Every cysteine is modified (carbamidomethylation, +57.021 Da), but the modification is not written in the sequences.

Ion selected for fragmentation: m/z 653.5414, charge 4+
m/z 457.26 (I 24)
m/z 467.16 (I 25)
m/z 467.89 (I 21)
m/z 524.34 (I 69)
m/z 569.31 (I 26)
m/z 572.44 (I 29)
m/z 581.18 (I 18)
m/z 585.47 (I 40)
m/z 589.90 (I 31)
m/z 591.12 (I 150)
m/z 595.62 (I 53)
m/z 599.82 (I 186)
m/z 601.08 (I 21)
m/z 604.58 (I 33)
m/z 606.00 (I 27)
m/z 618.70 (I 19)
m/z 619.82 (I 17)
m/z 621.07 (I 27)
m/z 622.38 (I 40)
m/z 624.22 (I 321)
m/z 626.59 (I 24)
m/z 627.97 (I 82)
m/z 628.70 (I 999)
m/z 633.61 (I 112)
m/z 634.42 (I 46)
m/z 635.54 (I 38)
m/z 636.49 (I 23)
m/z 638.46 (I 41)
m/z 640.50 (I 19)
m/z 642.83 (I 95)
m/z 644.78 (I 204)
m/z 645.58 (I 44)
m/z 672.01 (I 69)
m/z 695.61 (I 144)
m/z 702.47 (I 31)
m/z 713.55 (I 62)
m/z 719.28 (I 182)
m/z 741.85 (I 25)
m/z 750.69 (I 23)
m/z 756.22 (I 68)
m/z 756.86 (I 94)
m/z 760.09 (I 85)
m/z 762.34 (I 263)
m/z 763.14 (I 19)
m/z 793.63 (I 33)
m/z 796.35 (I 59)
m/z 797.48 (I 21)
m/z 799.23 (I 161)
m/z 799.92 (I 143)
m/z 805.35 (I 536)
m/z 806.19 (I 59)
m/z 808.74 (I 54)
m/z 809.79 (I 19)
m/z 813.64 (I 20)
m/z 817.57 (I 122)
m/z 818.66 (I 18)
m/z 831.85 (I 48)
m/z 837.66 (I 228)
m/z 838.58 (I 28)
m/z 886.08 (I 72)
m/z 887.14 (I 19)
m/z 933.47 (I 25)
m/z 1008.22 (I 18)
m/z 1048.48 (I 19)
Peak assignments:
796.35 y(6)
933.47 y(7) +H
702.47 y(11)++
760.09 y(12)++ +D
817.57 y(13)++ +D
886.08 y(14)++ +H
591.12 y(14)+++
695.61 y(17)+++ +ALE
762.34 y(19)+++ +EA
805.35 y(20)+++ +E
837.66 y(21)+++ +P
457.26 b(4)
719.28 y(18)+++ or b(13)++
797.48 y(6) isotope
Peptide: TPEEAALEHDDNNKNHYNENTR (confidence 99%)
Elemental formula: C106H159N35O43
Calculated monoisotopic mass: 2610.1331 Da
Source protein: Ribonuclease BN (NWMN_1821, A0A0H3K978)
Residues: 341-362
Order not shown by the fragments: A6-E8, N12-N15, Y17-R22

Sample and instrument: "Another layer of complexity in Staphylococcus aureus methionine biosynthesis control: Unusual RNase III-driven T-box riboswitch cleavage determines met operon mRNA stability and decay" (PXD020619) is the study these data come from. The material is from Staphylococcus aureus subsp. aureus str. Newman. Digest: trypsin. Frag. method: CID. Fragment masses are of low resolution, good to about 0.5 m/z.